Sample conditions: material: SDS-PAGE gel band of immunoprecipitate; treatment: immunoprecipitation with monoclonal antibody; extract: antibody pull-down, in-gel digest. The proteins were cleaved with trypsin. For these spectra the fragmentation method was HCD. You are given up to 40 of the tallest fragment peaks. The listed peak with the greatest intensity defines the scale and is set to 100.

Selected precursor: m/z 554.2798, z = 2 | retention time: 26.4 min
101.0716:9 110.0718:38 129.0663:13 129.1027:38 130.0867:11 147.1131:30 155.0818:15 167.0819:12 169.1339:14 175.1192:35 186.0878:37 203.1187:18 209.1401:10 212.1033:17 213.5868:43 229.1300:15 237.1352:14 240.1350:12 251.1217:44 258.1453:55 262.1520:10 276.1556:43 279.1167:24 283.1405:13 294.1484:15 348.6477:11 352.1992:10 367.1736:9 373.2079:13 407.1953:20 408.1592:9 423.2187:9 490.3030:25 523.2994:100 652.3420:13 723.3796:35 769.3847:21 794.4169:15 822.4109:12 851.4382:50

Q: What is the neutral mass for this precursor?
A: Mass (neutral) 1106.545 Da, computed as (m/z − 1.00728) × 2.

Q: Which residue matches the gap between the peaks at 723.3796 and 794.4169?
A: The gap amounts to 71.0373; the matching residue is alanine (A) at residue mass 71.0371.

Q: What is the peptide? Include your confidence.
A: GAGAGAAEPGPPR (confidence 99%)

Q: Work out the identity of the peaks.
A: 101.0716 a2, 129.0663 b2, 175.1192 y1, 186.0878 b3, 352.1992 y3-NH3, 367.1736 b6-H2O, 523.2994 y5, 652.3420 y6, 723.3796 y7, 794.4169 y8, 851.4382 y9

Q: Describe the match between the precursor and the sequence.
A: theoretical_mz=554.2807; error=-1.6 ppm.

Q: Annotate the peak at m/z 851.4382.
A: What appears at m/z 851.4382 is y9, namely the last 9 residues (GAAEPGPPR), charge 1+.